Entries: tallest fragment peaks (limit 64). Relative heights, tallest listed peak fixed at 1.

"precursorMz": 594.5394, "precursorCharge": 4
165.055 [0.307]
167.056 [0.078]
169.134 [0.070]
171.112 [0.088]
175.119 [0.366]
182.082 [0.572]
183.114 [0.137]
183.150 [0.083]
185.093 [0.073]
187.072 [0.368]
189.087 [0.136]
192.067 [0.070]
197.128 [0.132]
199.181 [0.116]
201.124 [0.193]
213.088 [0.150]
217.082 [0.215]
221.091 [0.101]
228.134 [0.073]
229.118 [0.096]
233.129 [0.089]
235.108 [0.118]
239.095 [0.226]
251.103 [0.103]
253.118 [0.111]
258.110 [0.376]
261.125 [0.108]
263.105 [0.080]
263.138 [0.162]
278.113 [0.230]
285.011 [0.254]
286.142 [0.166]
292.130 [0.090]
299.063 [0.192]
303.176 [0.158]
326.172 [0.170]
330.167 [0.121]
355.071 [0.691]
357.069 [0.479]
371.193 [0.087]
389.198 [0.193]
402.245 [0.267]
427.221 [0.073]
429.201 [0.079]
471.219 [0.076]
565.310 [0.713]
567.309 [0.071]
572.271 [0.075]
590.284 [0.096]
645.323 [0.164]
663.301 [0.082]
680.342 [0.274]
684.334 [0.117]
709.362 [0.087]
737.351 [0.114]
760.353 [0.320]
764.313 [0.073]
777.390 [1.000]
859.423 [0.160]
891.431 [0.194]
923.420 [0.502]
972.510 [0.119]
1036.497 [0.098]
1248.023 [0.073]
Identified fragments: y1 +R (175.119); y2 +Q (303.176); y3 +V (402.245); y4 +Y (565.310); y5 +D (680.342); y6 +P (777.390); y6^2 (389.198); y7 +N (891.431); b2 +YP (261.125); b5 +VET (590.284); b6 +F (737.351); b8 +AD (923.420); b9 +L (1036.497); y5-NH3 (663.301); y6-NH3 (760.353); b4-H2O (471.219); b5-H2O (572.271); a2 (233.129); internal LGD (286.142); internal PVE (326.172); internal VET (330.167); internal PVET (427.221); internal PVETFA (645.323)
Best candidate: YPVETFADLLGDYNPDYVQR (99%)
PTMs: none | Formula: C109H155N25O35 | Calculated mass: 2374.1117 Da | Mass error: +7.0 ppm | Backbone bonds with an ion: 12 of 19 | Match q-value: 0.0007 | Order not shown by the fragments: Y1-P2, V3-T5, A7-D8, L10-Y13

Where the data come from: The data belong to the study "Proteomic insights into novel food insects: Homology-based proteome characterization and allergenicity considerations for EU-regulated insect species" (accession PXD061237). Sample conditions: material: dried whole insect powder. For digestion, trypsin was used. The instrument used was Q Exactive HF.